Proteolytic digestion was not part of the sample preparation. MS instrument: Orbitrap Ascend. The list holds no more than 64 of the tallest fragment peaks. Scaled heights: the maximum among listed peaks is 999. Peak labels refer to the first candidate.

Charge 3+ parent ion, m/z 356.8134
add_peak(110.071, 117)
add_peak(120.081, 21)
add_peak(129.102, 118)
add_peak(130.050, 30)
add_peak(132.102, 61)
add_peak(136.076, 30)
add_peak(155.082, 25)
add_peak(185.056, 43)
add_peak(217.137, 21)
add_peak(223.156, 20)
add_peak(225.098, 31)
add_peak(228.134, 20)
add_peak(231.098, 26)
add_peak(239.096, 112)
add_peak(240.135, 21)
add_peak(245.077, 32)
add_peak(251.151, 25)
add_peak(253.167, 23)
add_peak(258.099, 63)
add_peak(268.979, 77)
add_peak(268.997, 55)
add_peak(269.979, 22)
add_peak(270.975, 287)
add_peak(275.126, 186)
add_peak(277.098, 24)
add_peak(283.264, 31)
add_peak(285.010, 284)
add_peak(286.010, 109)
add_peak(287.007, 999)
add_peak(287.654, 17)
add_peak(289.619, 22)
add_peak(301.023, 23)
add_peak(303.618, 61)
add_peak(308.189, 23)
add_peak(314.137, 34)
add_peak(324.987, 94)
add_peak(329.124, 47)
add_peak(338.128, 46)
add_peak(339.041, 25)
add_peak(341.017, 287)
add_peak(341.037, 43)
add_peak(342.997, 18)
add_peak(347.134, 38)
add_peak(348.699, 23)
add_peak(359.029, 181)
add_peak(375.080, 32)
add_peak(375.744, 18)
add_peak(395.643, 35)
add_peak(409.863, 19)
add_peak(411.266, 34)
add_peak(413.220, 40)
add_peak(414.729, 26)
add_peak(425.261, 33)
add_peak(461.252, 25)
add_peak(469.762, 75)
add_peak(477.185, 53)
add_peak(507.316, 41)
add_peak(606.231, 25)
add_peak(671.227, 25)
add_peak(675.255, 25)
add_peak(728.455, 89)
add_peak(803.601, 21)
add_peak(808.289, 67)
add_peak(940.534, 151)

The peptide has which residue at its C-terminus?
Leucine or isoleucine, i.e. L/I.

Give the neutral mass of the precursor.
The expression (m/z − 1.00728) × 3 evaluates to 1067.418 Da.

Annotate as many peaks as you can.
132.102: y1+ +L; 275.126: b2+ +HH; 477.185: b4+ +SD; 239.096: b4++; 606.231: b5+ +E; 303.618: b5++; 347.134: b6++ +S; 808.289: b7+ +D; 675.255: b6-H2O+; 338.128: b6-H2O++; 395.643: b7-H2O++; 110.071: immonium H

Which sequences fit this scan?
{"HHSDESDEL": 0.99}

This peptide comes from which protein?
Osteopontin (SPP1, P10451), residues 124 to 132.